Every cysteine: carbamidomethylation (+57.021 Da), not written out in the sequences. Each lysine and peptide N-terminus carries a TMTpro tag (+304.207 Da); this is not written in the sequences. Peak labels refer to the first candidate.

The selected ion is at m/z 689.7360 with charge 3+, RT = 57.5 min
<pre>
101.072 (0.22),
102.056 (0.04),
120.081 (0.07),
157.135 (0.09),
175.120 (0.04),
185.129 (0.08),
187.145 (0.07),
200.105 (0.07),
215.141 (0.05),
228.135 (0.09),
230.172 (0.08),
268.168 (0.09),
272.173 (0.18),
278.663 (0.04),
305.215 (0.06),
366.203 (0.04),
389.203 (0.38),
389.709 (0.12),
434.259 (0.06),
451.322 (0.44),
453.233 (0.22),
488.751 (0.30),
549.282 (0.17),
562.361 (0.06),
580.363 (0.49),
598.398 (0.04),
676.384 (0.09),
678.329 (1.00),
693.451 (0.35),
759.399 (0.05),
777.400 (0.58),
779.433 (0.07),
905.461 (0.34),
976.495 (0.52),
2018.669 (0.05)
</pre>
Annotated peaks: y1 451.322 | y2 580.363 | y3 693.451 | b1 434.259 | b2 549.282 | b3 678.329 | b4 777.400 | b5 905.461 | b6 976.495 | internal AI-28 157.135 | internal AI 185.129 | internal TL-28 187.145 | internal QA 200.105 | internal TL 215.141 | internal VQ 228.135 | immonium Q 101.072 | immonium E 102.056 | cleaved tag 305.215
Proposed sequence: EDEVQAIATLIEK
ID confidence: 0.99
Theoretical neutral mass: 2066.1756 Da
Explained intensity: 71%
Bond coverage: 9 of 12
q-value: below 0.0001
Precursor neutral mass: 2066.186 Da
Order not fixed by the main ion series: I7-L10

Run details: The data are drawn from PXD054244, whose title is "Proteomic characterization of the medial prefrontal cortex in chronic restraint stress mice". In terms of species, the sample is from Mus musculus. Sample conditions: material: medial prefrontal cortex. Proteins were digested with trypsin. Acquisition was done on Orbitrap Fusion Lumos.